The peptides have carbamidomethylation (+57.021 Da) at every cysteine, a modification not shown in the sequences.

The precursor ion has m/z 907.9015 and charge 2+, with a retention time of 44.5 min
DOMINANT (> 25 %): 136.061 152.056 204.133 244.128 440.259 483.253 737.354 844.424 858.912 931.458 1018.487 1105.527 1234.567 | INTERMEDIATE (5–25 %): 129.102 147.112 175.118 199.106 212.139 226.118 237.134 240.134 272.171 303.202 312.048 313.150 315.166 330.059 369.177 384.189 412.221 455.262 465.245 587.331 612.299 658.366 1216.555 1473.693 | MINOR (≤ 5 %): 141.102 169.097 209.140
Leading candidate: SGVAS[Phospho]VESSSGEAFHVGK - near certain, 99%
Mods: phosphorylation on S5
Calculated mass: 1813.7884 Da
Intensity explained: 66%
Bond coverage: 13 of 17
Protein match: Alpha-2-HS-glycoprotein (AHSG, P12763)
Protein positions: 316-333
Species: Bos taurus
Peptide ends: one end was not made by the enzyme
Order taken from the database: S1-V3, S5-V6, G11-E12
Explained peaks: 147.112 [y1], 204.133 [y2], 303.202 [y3], 440.259 [y4], 587.331 [y5], 658.366 [y6], 844.424 [y8], 931.458 [y9], 1018.487 [y10], 1105.527 [y11], 1234.567 [y12], 244.128 [b3], 315.166 [b4], 129.102 [y1-H2O], 1216.555 [y12-H2O], 1473.693 [y15-H3PO4], 737.354 [y15-H3PO4++], 226.118 [b3-H2O], 384.189 [b5-H3PO4], 483.253 [b6-H3PO4], 612.299 [b7-H3PO4], 858.912 [p-H3PO4++], 209.140 [HV-CO internal], 237.134 [HV internal]

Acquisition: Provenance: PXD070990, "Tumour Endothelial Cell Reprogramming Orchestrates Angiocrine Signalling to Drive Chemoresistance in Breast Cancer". Source species: Mus musculus. Sample details: strain: MMTV-PyMT tumour-derived cancer cells; material: cultured tumour epithelial cells; time: 2 days; extract: phosphopeptides (TiO2 enrichment). Digestion: trypsin. The instrument was Q Exactive.